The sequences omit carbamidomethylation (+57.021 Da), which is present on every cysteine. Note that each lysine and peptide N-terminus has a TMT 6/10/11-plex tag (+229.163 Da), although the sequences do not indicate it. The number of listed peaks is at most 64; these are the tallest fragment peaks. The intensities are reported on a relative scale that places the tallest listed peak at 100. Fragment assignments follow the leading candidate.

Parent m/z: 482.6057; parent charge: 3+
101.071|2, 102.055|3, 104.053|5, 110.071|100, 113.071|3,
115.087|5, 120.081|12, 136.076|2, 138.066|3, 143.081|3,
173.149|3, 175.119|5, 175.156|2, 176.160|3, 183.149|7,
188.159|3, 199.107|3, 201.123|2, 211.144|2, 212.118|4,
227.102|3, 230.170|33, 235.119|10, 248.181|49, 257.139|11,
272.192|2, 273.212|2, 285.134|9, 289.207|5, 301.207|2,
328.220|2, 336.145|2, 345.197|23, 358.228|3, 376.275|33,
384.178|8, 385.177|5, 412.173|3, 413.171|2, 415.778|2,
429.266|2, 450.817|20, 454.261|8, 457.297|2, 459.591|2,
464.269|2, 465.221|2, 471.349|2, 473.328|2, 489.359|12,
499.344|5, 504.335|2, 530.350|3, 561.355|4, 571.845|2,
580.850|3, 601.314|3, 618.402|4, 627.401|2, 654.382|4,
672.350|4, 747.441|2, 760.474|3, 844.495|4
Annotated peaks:
y1: 376.275
y2: 473.328
y3: 530.350
y4: 627.401
b1: 358.228
b3: 601.314
b4: 672.350
b2-H2O: 454.261
imm. Q: 101.071
imm. E: 102.055
imm. F: 120.081
intact tag: 230.170
Candidate: QNEAFPGPK, 90%
Molecular formula: C60[13C]8H106N14[15N]2O18
Precursor mass error: -8.8 ppm
Bond coverage: 7 of 8
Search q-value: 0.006
Organism: Mus musculus

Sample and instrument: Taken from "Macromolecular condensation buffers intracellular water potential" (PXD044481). The material is from Mus musculus. The proteins underwent trypsin digestion. Note that the data were acquired on Q Exactive with HCD fragmentation.